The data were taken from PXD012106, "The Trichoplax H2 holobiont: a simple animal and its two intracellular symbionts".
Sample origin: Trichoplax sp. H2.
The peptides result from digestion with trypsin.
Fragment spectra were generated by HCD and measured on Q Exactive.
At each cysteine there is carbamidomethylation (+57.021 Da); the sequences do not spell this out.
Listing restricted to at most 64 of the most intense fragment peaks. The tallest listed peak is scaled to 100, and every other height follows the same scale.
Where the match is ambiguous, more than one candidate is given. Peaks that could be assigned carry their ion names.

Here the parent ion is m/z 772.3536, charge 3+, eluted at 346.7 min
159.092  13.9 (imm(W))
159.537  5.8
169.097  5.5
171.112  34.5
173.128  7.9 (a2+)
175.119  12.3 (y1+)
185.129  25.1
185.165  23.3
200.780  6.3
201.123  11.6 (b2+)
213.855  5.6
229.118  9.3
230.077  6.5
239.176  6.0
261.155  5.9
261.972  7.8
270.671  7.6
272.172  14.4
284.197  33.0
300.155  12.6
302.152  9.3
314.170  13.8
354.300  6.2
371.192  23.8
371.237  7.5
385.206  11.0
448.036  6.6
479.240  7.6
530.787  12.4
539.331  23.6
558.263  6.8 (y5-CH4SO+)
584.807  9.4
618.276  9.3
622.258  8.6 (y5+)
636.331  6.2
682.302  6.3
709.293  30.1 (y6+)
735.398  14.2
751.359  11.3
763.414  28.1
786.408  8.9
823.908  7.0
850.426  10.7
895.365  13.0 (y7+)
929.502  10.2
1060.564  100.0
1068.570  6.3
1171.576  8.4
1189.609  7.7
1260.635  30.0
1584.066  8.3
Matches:
  LSESPCALVASSFAWSGNM[Oxidation]ER	good
Modifications: oxidation on M19; Precursor mass error: +1.4 ppm; Explained intensity: 15%; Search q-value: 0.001; From protein: Histidine kinase/HSP90-like ATPase domain-containing protein (TRIADDRAFT_64388, B3SC78); Residues: 520-540; Order not fixed by the main ion series: L1-S2, E3-A14, G17-E20
Another precursor seems to contribute: VALAEPLVDFVDQK, 2+, precursor 772.42. Ions: 171.112 is b2+, 284.197 is b3+, 636.331 is y5+, 751.359 is y6+, 850.426 is y7+, 1060.564 is y9+, 1189.609 is y10+